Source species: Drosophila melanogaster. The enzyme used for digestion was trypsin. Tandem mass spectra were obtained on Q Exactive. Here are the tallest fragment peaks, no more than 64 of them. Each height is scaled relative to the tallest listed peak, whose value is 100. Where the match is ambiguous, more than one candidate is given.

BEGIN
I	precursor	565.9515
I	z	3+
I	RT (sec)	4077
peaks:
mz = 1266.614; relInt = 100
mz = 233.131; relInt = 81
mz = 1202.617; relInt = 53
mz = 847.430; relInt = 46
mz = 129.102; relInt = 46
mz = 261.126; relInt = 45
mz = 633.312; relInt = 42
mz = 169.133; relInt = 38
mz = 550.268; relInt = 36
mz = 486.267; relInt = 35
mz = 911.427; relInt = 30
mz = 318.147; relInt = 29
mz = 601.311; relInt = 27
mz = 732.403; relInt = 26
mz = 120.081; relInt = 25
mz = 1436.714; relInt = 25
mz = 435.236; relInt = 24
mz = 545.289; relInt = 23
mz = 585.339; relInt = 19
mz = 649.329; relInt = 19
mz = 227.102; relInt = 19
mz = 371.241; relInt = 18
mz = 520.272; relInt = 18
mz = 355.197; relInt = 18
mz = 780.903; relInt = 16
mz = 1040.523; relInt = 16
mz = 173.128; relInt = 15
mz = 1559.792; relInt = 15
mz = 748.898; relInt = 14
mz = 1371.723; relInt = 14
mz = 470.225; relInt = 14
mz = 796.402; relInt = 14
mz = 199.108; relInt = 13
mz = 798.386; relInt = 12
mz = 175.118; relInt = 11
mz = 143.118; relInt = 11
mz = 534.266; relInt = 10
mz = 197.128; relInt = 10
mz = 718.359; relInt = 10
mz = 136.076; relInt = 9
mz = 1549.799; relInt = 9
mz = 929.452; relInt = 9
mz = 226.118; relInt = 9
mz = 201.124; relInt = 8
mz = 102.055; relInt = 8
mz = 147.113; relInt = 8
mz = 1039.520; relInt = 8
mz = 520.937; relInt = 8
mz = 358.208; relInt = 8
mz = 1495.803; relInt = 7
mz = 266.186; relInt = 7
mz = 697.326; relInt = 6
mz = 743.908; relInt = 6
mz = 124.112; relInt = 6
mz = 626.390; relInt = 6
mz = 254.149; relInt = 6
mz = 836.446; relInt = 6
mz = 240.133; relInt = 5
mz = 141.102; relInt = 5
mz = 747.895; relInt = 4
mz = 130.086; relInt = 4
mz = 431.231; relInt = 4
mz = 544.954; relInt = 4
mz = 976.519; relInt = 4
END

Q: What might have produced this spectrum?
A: M(+15.99)LGLPEKDFVDLM(+15.99)R (firm)

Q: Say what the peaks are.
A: y1 = 175.118, y3 = 435.236, y4 = 550.268, y5 = 649.329, y6 = 796.402, y7 = 911.427, y8 = 1039.520, y10++ = 633.312, y12++ = 718.359, b2 = 261.126, b3 = 318.147, b4 = 431.231, y3-CH4SO = 371.241, y4-CH4SO = 486.267, y6-CH4SO = 732.403, y7-CH4SO = 847.430, y10-CH4SO++ = 601.311, y12-CH4SO = 1371.723, b2-CH4SO = 197.128, b3-CH4SO = 254.149, b8-CH4SO = 836.446, a2 = 233.131, PEK internal = 355.197, PEKD internal = 470.225, imm(E) = 102.055, imm(F) = 120.081

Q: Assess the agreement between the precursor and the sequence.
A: The m/z should be 565.9530 in theory, so the error is -2.6 ppm.

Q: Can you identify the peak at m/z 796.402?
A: At m/z 796.402 the ion is y6, which denotes the last 6 residues (FVDLMR), charge 1+.

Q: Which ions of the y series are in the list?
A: y1, y3, y4, y5, y6, y7, y8, y10 and y12.